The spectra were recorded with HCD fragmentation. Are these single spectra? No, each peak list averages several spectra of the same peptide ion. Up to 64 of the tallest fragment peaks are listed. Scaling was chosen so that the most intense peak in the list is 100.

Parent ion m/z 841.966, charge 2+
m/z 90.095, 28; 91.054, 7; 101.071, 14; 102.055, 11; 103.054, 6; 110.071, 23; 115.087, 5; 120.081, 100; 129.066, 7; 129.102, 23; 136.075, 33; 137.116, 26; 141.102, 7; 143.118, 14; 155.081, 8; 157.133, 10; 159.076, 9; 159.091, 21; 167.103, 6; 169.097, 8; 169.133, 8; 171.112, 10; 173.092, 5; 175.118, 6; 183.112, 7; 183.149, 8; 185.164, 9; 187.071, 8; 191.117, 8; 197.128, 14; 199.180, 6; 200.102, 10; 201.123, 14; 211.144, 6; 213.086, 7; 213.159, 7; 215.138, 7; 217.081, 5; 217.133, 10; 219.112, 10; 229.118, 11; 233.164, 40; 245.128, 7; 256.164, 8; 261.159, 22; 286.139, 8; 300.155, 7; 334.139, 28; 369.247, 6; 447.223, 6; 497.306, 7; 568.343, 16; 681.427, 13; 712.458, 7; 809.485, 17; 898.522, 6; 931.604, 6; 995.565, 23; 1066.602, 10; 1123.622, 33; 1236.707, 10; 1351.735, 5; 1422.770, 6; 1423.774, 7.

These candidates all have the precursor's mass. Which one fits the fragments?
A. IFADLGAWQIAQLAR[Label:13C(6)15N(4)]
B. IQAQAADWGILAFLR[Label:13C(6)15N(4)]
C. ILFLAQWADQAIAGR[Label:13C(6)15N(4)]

The peptide is IFADLGAWQIAQLAR[Label:13C(6)15N(4)] (A). Totals of matched b and y ions: 14 for A, 0 for B and 1 for C.

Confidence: 99%
Marked peaks:
ion	m/z
imm(F)	120.081
a2	233.164
y10	1123.622
internal-FAD	334.139
y8	995.565
b2	261.159
imm(W)	159.091
y7	809.485
y5	568.343
imm(Q)	101.071
internal-LG-CO	143.118
internal-DL-CO	201.123
y6	681.427
internal-DL	229.118
internal-FA	219.112
y9	1066.602
internal-LG	171.112
internal-AQ	200.102
y11	1236.707
internal-AD-CO	159.076
internal-FA-CO	191.117
internal-DLG	286.139
y2	256.164
internal-AD	187.071
internal-GA	129.066
y13+i	1423.774
internal-ADL	300.155
y4	497.306
y13	1422.770
b4	447.223
y3	369.247
y12	1351.735